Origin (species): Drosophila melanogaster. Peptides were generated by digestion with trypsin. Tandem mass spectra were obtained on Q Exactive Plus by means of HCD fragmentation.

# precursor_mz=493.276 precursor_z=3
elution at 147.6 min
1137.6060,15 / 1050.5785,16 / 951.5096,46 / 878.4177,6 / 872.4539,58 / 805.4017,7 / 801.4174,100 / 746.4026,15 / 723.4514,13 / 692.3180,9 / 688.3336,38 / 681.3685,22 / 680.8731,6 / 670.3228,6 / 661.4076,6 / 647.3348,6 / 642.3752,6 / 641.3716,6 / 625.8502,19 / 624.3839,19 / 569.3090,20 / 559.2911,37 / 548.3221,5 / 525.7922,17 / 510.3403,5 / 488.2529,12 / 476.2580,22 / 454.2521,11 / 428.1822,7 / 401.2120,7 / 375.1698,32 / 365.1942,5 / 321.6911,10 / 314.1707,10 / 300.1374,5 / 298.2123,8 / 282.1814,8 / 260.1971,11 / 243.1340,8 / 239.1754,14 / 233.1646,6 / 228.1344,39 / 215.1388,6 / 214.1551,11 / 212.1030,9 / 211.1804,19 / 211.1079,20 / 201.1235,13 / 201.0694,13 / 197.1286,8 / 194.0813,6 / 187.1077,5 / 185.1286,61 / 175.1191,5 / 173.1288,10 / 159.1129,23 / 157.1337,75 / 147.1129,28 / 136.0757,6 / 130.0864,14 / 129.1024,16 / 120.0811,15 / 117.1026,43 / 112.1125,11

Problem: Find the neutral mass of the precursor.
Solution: Neutral mass = 3 × (m/z − 1.00728) = 1476.806 Da.

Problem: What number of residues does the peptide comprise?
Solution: Number of residues: 12.

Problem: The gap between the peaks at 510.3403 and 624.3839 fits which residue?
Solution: The two peaks differ by 114.0436; this matches asparagine (N), residue mass 114.0429.

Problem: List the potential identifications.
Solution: VQLSVC[Nethylmaleimide]VNHIIK
Assignment confidence: 99%

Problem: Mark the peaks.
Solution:
- 129.1024: y1-H2O
- 130.0864: y1-NH3
- 147.1129: y1
- 211.1079: b2-NH3
- 228.1344: b2
- 260.1971: y2
- 365.1942: internal-NHI
- 476.2580: y7^2
- 510.3403: y4
- 525.7922: y8^2
- 569.3090: y9^2
- 624.3839: y5
- 625.8502: y10^2
- 680.8731: y11-H2O^2
- 681.3685: y11-NH3^2
- 723.4514: y6
- 951.5096: y7
- 1050.5785: y8
- 1137.6060: y9

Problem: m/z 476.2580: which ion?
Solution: The identity of the m/z 476.2580 peak is y7^2: the last 7 residues (CVNHIIK), charge 2+.

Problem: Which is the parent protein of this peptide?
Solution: GH01576p (msk, Q86NK4), residues 110 to 121.

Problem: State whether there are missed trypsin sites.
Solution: Missed sites: 0.